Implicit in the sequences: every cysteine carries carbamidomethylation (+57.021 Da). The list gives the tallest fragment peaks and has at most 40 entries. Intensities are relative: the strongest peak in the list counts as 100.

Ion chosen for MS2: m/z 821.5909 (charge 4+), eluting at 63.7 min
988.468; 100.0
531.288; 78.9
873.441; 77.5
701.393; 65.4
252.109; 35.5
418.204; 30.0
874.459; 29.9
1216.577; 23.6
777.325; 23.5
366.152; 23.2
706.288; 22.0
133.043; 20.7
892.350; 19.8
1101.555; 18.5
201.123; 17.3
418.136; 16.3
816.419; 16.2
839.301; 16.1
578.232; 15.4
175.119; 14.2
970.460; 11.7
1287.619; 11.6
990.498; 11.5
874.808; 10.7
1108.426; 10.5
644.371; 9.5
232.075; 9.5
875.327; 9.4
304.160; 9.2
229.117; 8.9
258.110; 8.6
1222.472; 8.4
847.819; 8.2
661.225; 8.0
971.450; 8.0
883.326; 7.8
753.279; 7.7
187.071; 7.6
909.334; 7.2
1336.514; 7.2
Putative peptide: NHNPDQADTDNNGEGDACAADIDGDGILNER (0.99)
Modifications: only the fixed ones
Precursor mass error: -0.2 ppm
Intensity explained: 92%
Bond coverage: 23 of 30
Measured neutral mass: 3282.334 Da
Specificity: one end was not made by the enzyme
Fragment ions:
988.468; 100.0 = y9
531.288; 78.9 = y4
873.441; 77.5 = y8
701.393; 65.4 = y6
252.109; 35.5 = b2
418.204; 30.0 = y3
874.459; 29.9 = unknown
1216.577; 23.6 = y11
777.325; 23.5 = b7
366.152; 23.2 = b3
706.288; 22.0 = b6
133.043; 20.7 = imm C(cam)
892.350; 19.8 = b8
1101.555; 18.5 = y10
201.123; 17.3 = DI-CO internal
418.136; 16.3 = DACA internal
816.419; 16.2 = y7
839.301; 16.1 = b16-NH3²⁺
578.232; 15.4 = b5
175.119; 14.2 = y1
970.460; 11.7 = y9-H2O
1287.619; 11.6 = y12
990.498; 11.5 = unknown
874.808; 10.7 = unknown
1108.426; 10.5 = b10
644.371; 9.5 = y5
232.075; 9.5 = AC internal
875.327; 9.4 = b8-NH3
304.160; 9.2 = y2
229.117; 8.9 = DI internal
258.110; 8.6 = AAD internal
1222.472; 8.4 = b11
847.819; 8.2 = b16²⁺
661.225; 8.0 = unknown
971.450; 8.0 = y9-NH3
883.326; 7.8 = b17²⁺
753.279; 7.7 = b14-NH3²⁺
187.071; 7.6 = AD internal
909.334; 7.2 = unknown
1336.514; 7.2 = b12

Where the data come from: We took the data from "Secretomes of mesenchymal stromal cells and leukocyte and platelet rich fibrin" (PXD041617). The biological material was derived from Homo sapiens. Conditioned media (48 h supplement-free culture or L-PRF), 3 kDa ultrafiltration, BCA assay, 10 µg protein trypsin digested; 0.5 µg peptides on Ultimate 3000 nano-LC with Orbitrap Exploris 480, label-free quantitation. Conditions of this sample: material: L-PRF conditioned medium; extract: conditioned medium, 3 kDa ultrafiltration. The peptides come from proteins digested with trypsin. Peptide fragmentation: HCD.